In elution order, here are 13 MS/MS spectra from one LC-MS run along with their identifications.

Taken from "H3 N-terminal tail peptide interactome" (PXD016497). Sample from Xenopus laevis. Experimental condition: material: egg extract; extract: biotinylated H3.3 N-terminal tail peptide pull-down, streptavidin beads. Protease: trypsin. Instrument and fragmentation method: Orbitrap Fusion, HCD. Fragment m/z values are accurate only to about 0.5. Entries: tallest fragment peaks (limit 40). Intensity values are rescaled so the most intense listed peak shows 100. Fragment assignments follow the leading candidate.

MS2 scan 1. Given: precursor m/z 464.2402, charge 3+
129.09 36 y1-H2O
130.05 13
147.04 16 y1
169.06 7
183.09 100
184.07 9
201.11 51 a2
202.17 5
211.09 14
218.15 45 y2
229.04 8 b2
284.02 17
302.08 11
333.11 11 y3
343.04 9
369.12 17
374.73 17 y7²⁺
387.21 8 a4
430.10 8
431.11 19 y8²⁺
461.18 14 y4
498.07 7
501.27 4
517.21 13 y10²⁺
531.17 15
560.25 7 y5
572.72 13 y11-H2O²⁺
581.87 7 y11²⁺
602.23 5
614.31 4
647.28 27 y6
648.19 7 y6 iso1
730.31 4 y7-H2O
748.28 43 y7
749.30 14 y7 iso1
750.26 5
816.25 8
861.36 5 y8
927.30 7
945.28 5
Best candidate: EVEGDITSVKDAK
P(correct): 99%
Precursor mass error: +0.0 ppm | Matched intensity: 58% | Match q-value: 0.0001

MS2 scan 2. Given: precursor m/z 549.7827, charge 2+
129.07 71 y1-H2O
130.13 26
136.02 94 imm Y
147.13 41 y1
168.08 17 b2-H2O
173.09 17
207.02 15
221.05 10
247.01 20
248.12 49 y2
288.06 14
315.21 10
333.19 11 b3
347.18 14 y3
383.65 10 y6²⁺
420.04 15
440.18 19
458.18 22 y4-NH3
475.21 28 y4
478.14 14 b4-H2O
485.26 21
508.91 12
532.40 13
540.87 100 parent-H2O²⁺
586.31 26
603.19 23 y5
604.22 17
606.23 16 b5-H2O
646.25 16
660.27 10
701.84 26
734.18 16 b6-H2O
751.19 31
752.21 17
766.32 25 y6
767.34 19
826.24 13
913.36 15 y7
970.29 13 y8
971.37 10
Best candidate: QGFYQQVTK
P(correct): 99%
Precursor mass error: +0.3 ppm | Matched intensity: 61% | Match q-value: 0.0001

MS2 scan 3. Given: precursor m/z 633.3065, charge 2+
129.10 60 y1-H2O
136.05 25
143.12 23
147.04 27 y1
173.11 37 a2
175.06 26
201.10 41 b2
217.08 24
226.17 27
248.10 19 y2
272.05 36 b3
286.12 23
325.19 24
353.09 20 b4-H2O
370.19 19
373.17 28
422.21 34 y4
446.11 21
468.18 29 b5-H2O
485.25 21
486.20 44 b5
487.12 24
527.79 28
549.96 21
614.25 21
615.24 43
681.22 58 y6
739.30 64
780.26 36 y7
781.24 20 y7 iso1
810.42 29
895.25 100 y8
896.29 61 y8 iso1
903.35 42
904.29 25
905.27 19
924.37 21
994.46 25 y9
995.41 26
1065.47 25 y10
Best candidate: EAAVDVMQSSTK
P(correct): 99%
Precursor mass error: +1.2 ppm | Matched intensity: 52% | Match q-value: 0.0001 | Protein's organism: Xenopus laevis

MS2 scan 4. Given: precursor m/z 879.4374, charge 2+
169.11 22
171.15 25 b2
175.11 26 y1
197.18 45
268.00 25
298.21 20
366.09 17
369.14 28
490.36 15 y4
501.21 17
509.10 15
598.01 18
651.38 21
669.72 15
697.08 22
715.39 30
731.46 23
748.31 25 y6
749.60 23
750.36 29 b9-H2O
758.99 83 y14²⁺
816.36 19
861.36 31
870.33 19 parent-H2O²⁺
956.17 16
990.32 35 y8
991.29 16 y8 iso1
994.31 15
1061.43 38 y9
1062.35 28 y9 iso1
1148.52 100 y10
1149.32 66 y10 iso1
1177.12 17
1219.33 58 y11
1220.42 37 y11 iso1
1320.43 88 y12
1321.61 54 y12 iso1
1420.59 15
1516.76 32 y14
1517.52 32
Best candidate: VAAPVTASANQEESVER
P(correct): 99%
Precursor mass error: +0.6 ppm | Matched intensity: 61% | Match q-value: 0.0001

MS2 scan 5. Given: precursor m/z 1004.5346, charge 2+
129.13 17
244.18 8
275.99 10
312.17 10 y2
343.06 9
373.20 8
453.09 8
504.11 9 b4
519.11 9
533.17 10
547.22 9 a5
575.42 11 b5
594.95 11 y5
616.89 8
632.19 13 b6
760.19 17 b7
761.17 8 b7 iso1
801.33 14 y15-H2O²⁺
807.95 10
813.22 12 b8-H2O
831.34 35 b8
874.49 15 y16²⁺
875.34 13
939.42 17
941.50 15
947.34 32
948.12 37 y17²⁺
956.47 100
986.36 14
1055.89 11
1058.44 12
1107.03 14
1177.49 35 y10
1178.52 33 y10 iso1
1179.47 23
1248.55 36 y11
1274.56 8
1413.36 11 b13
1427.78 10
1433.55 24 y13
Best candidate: (ac)-AFKDAGKAPVEQEVAIHR
P(correct): 99%
Precursor mass error: +0.4 ppm | Matched intensity: 48% | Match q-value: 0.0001 | Protein's organism: Xenopus laevis

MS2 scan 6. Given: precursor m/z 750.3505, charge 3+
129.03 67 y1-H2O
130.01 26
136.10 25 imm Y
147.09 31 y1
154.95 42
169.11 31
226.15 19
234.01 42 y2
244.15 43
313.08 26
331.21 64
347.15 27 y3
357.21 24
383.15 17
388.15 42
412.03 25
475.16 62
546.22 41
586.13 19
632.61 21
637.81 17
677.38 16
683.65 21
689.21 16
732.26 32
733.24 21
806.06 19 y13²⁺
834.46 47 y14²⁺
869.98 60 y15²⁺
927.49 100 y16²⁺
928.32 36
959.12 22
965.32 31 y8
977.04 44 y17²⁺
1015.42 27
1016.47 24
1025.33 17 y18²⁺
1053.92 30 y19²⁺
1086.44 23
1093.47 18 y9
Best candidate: AAGPVDAGPEYQKEMNEDISK
P(correct): 99%
Precursor mass error: -0.9 ppm | Matched intensity: 42% | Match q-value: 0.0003 | Protein's organism: Xenopus laevis

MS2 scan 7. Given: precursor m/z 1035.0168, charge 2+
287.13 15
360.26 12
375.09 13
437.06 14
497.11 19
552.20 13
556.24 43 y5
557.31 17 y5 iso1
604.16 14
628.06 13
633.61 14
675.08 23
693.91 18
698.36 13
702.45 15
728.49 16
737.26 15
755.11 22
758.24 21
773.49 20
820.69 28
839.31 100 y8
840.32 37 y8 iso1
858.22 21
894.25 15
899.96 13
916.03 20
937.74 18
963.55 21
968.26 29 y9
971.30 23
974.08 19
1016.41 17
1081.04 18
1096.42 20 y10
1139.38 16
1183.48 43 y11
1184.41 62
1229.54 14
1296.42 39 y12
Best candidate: STGQSAQLLSQEPGEPQGVR
P(correct): 90%
Precursor mass error: +0.3 ppm | Matched intensity: 36% | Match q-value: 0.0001 | Protein's organism: Xenopus laevis

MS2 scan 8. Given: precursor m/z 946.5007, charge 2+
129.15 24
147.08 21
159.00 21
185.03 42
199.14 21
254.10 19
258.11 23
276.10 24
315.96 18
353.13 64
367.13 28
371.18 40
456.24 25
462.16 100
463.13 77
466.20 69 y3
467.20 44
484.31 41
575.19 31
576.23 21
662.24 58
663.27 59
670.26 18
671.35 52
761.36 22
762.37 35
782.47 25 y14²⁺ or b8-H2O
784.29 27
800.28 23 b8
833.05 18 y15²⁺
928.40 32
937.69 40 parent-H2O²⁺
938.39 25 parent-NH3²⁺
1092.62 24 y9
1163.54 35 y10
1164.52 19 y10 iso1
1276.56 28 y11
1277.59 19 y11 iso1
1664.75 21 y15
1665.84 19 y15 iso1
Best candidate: QVTESALADLNNIGKYR
P(correct): 90%
Precursor mass error: +3.6 ppm | Matched intensity: 27% | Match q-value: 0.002 | Protein's organism: Xenopus laevis

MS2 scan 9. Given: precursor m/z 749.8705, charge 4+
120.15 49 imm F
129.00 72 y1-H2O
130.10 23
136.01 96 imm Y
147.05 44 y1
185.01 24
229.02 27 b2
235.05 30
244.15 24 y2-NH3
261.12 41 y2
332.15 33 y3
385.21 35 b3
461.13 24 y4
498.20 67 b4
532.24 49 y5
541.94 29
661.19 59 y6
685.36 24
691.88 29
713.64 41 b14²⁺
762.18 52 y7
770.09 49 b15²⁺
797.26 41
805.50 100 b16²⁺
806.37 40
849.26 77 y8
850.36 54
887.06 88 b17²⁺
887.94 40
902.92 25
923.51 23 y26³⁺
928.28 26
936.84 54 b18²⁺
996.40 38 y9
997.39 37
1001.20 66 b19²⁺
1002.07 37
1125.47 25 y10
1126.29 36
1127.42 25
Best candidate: DIRIPTGNDGSNKGIAYVEFSTEAEANK
P(correct): 99%
Precursor mass error: +0.2 ppm | Matched intensity: 70% | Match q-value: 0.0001

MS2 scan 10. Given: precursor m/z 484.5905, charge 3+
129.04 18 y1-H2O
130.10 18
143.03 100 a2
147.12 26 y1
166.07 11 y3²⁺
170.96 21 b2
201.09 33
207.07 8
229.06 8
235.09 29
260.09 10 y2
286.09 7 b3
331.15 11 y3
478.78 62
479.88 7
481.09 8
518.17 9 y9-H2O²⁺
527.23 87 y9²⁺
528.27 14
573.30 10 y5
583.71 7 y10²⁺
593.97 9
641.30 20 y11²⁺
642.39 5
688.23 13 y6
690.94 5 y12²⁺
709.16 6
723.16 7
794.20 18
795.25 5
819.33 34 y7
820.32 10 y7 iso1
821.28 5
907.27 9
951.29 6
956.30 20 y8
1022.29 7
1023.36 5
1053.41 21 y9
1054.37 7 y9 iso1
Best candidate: AVDLPHMDIEALK
P(correct): 99%
Precursor mass error: +0.5 ppm | Matched intensity: 62% | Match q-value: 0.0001

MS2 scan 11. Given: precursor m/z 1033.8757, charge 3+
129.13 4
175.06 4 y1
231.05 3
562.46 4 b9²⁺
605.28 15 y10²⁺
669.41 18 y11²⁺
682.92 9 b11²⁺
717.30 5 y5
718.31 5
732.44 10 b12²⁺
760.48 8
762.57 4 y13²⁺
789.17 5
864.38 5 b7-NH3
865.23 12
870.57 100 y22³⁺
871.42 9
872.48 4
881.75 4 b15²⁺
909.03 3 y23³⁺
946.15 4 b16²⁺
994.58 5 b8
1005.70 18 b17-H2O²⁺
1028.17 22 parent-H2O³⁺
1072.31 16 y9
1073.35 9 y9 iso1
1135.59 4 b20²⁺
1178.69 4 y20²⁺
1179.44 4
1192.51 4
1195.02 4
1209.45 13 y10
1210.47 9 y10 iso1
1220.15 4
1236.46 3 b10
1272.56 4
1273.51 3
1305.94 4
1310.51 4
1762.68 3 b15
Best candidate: FIDDPRHIEIQVLADKHGNALWLNER
P(correct): 99%
Precursor mass error: +0.1 ppm | Matched intensity: 78% | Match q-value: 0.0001 | Protein's organism: Xenopus laevis

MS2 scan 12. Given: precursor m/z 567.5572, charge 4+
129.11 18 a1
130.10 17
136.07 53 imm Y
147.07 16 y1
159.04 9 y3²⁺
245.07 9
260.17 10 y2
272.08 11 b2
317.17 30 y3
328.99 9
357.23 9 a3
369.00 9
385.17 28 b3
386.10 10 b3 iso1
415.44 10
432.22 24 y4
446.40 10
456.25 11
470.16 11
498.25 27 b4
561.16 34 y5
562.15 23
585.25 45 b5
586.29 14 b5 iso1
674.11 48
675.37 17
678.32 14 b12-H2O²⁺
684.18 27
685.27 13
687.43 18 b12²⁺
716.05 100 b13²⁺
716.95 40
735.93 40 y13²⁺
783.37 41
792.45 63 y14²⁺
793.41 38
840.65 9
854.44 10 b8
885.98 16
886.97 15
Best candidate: RDLLSVIGREFSGYIEDGLK
P(correct): 99%
Precursor mass error: +1.7 ppm | Matched intensity: 61% | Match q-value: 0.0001

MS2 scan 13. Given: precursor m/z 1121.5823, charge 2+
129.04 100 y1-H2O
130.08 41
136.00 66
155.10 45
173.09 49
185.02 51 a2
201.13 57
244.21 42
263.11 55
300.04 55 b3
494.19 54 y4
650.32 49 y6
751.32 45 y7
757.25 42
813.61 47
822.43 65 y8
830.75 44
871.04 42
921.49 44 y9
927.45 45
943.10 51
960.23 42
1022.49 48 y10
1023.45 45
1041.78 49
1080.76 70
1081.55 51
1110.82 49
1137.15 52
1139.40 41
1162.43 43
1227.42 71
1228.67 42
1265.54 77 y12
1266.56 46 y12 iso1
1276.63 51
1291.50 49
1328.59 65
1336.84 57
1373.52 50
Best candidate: VLSLSESNFDQTVATGVSFIK
P(correct): 90%
Precursor mass error: -1.3 ppm | Matched intensity: 30% | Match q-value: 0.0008